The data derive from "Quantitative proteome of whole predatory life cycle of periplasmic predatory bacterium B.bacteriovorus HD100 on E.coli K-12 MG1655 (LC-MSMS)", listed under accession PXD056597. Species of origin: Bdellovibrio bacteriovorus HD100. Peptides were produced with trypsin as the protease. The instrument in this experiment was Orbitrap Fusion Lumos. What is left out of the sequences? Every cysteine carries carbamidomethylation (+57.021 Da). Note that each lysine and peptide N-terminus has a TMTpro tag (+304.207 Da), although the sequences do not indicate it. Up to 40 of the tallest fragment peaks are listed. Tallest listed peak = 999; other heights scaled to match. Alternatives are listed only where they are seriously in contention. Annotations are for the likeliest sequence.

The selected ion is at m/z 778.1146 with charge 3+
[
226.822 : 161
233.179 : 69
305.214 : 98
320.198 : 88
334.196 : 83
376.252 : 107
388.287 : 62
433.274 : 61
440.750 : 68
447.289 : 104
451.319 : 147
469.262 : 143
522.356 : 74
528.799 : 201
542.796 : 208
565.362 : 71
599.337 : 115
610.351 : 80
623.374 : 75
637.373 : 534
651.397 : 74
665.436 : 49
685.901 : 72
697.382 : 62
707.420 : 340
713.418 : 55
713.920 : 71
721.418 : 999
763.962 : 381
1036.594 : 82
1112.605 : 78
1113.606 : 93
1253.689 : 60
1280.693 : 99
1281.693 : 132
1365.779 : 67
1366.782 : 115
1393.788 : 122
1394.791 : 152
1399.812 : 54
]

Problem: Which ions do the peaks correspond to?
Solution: 451.319 [y1 +K], 522.356 [y2 +A], 651.397 [y3 +E], 1036.594 [y8], 433.274 [b1 +Q], 334.196 [b3++ +PH], 440.750 [b5++ +VN], 469.262 [b6++ +G], 542.796 [b7++ +F], 599.337 [b8++ +L], 697.382 [b11-NH3++], 305.214 [whole tag]

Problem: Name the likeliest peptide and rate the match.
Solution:
* QPHVNGFLVGGASLEAK: 0.99

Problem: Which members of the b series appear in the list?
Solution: b1, b3, b5, b6, b7 and b8.

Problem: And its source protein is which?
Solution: Triosephosphate isomerase (tpiA, Q6MP18), residues 217 to 233.